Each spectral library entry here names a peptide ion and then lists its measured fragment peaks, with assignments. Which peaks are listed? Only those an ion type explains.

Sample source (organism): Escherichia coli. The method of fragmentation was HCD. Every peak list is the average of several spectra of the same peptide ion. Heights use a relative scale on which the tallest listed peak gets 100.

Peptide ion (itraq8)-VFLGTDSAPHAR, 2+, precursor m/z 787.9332
110.072 | 53 = imm. H
175.120 | 57 = y1
305.211 | 67 = whole tag
306.160 | 26 = int APH
376.286 | 17 = a1
404.280 | 100 = b1
463.241 | 29 = y4-NH3
480.271 | 22 = y4
523.354 | 8 = a2
551.347 | 21 = b2
638.341 | 68 = y6
911.436 | 37 = y9
1024.520 | 30 = y10
1154.556 | 15 = y11-NH3
1171.596 | 65 = y11
Match confidence: very strong

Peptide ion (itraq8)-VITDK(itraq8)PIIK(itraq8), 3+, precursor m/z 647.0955
305.211 | 50 = whole tag
376.287 | 15 = a1
404.280 | 100 = b1
451.318 | 60 = y1
517.365 | 29 = b2
564.402 | 30 = y2
583.375 | 20 = b5^2+
603.923 | 27 = y5^2+
618.415 | 6 = b3
688.445 | 10 = b7^2+
711.959 | 8 = y7^2+
733.440 | 38 = b4
768.504 | 13 = y8^2+
774.541 | 46 = y4
Match confidence: very strong

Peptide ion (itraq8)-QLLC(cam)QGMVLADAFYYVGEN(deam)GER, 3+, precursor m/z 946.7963
104.054 | 45 = imm. M
136.077 | 33 = imm. Y
175.120 | 40 = y1
300.158 | 20 = int LAD
305.211 | 26 = whole tag
361.186 | 100 = y3
433.272 | 39 = b1
476.214 | 28 = y4
546.357 | 30 = b2
659.442 | 38 = b3
662.280 | 37 = y6
761.344 | 22 = y7
924.414 | 30 = y8
1004.556 | 53 = b6
1087.478 | 26 = y9
1135.598 | 44 = b7
Match confidence: very strong

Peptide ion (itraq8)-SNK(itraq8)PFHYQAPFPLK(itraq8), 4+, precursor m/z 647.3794
101.072 | 16 = imm. Q
110.073 | 100 = imm. H
136.077 | 30 = imm. Y
305.212 | 28 = whole tag
331.234 | 21 = y3^2+
440.597 | 36 = b6^3+
451.319 | 89 = y1
469.798 | 38 = b3^2+
494.952 | 15 = b7^3+
495.287 | 16 = b7^3+ M+1
537.639 | 34 = b8^3+
561.315 | 20 = b9^3+
564.405 | 25 = y2
591.862 | 43 = b5^2+
660.388 | 26 = b6^2+
661.463 | 49 = y3
702.904 | 11 = y9^2+
741.925 | 11 = b7^2+
805.953 | 14 = b8^2+
806.463 | 17 = b8^2+ M+1
905.584 | 12 = y5
Match confidence: very strong

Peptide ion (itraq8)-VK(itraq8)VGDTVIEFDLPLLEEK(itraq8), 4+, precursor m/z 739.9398
102.056 | 21 = imm. E
183.150 | 54 = int LP-CO
201.125 | 7 = int TV
211.145 | 45 = int LP
215.140 | 13 = int IE-CO
243.135 | 21 = int IE
259.092 | 8 = int EE
263.104 | 9 = int FD
305.211 | 23 = whole tag
324.229 | 9 = int LPL
404.280 | 19 = b1
418.794 | 10 = b2^2+
451.318 | 56 = y1
468.329 | 12 = b3^2+
516.817 | 14 = y6^2+
554.354 | 26 = b5^2+
562.354 | 8 = y2-H2O
580.362 | 34 = y2
595.876 | 12 = b6-H2O^2+
604.878 | 29 = b6^2+
645.406 | 13 = b7-H2O^2+
654.412 | 63 = b7^2+
691.393 | 12 = y3-H2O
709.405 | 40 = y3
710.955 | 43 = b8^2+
775.476 | 47 = b9^2+
822.490 | 31 = y4
849.011 | 8 = b10^2+
906.525 | 100 = b11^2+
935.578 | 8 = y5
963.066 | 14 = b12^2+
1032.633 | 18 = y6
Match confidence: very strong

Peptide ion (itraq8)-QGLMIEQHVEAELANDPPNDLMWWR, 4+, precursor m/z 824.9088
101.072 | 27 = imm. Q
102.056 | 36 = imm. E
104.054 | 17 = imm. M
110.072 | 100 = imm. H
159.092 | 43 = imm. W
175.120 | 39 = y1
229.119 | 32 = int VE
305.211 | 41 = whole tag
361.198 | 23 = y2
424.186 | 27 = int NDPP
433.268 | 25 = b1
547.279 | 23 = y3
607.794 | 73 = y9^2+
621.334 | 46 = b8^2+
670.873 | 27 = b9^2+
671.372 | 28 = b9^2+ M+1
678.319 | 19 = y4
734.419 | 18 = b4
735.391 | 54 = b10^2+
770.910 | 29 = b11^2+
771.415 | 31 = b11^2+ M+1
791.408 | 28 = y5
835.433 | 55 = b12^2+
891.968 | 16 = b13^2+
976.536 | 19 = b6
1020.478 | 23 = y7
1104.607 | 27 = b7
1105.593 | 16 = b7 M+1
1117.530 | 62 = y8
1214.587 | 33 = y9
Match confidence: very strong